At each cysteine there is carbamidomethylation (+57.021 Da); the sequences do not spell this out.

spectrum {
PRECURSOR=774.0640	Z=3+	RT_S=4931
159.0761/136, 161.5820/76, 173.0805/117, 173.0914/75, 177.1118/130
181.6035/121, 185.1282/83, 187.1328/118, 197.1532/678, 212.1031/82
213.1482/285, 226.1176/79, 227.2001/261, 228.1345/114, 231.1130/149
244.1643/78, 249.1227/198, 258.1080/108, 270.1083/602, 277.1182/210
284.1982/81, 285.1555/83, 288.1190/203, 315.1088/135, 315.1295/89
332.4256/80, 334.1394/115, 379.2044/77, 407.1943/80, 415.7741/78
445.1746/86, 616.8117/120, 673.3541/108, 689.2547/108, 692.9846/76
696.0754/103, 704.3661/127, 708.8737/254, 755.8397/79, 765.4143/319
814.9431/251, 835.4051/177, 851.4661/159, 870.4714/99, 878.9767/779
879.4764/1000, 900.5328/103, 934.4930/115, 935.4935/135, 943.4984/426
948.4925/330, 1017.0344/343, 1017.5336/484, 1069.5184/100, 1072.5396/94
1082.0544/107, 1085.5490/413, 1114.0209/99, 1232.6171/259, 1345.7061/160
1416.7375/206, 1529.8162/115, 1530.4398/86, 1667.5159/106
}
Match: GTEFEGAVIALFHLMATRNDK
Est. probability: 99%
Modifications: none | Error: +0.9 ppm | Intensity explained: 66% | Observed mass: 2319.170 Da
Ion assignments: {"b2": 159.08, "int(AT)": 173.09, "int(IA)": 185.13, "int(GAV)": 228.13, "int(EF-CO)": 249.12, "int(EGA)": 258.11, "b3-H2O": 270.11, "int(EF)": 277.12, "int(AVI)": 284.20, "b3": 288.12, "int(FEG)": 334.14, "y10++": 616.81, "y11++": 673.35, "y6": 704.37, "y12++": 708.87, "y13++": 765.41, "y14++": 814.94, "y7": 835.41, "y16-NH3++": 870.47, "y16++": 878.98, "y16++ isotope": 879.48, "y17-H2O++": 934.49, "y17++": 943.50, "y8": 948.49, "y18++": 1017.03, "y18++ isotope": 1017.53, "y19-H2O++": 1072.54, "y9": 1085.55, "y10": 1232.62, "y11": 1345.71, "y12": 1416.74, "y13": 1529.82}

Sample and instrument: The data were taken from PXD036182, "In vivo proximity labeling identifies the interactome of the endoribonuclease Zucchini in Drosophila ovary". The analysed material came from Drosophila melanogaster. TurboID proximity labeling in Drosophila ovaries was used to map the proximal proteome of the piRNA biogenesis endoribonuclease Zucchini (Zuc). Biotinylated peptides from ovaries expressing Zuc-TurboID were compared with a control TurboID construct, here a nuclear export signal (NES) TurboID. Sample details: material: ovary; extract: streptavidin-enriched biotinylated peptides. The protease here was trypsin. Instrument: Orbitrap Eclipse (fragmentation by HCD).